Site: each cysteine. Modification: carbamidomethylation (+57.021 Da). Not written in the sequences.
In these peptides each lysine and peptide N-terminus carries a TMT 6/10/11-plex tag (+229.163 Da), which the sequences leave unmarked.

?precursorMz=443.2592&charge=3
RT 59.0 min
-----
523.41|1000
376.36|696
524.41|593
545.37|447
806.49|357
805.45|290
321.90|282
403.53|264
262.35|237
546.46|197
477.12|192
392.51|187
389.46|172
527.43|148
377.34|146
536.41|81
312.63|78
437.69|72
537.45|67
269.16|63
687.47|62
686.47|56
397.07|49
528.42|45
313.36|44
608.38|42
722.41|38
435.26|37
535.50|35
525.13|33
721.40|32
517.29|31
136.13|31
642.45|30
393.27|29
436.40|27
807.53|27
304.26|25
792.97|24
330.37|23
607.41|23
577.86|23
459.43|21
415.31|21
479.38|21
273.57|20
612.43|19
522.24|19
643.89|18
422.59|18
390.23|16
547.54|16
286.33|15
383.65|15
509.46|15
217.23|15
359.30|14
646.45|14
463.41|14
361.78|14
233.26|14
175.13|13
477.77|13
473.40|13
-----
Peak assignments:
- y1, 376.36
- y2, 523.41
- y2²⁺, 262.35
- y3, 686.47
- y4²⁺, 392.51
- b3, 545.37
- b4, 642.45
- b4²⁺, 321.90
- b5, 805.45
- b5²⁺, 403.53
- b3-H2O, 527.43
- a3, 517.29
- b6²⁺ or y6-NH3²⁺, 477.12
- imm(Y), 136.13
- y1 iso1, 377.34
- b3-H2O iso1, 528.42
- b3 iso1, 546.46
Matches:
* EVSPYFK: 99%
Mods: only the fixed ones
Molecular formula: C58[13C]8H100N10[15N]2O16
Theoretical neutral mass: 1326.7589 Da
Intensity explained: 64%
Cleavages seen: 4 of 6
Taxon: Mus musculus
Measured neutral mass: 1326.756 Da
Order taken from the database: E1-S3

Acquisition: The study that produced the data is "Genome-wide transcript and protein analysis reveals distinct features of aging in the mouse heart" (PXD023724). The analysed material came from Mus musculus. Experimental condition: strain: Diversity Outbred; material: heart; mixed in run: 10 mice of ages 6, 12 and 18 months, both sexes. The protein sample was treated with trypsin for digestion. Spectra were recorded on Orbitrap Fusion using CID fragmentation. Fragment masses are of low resolution, good to about 0.5 m/z.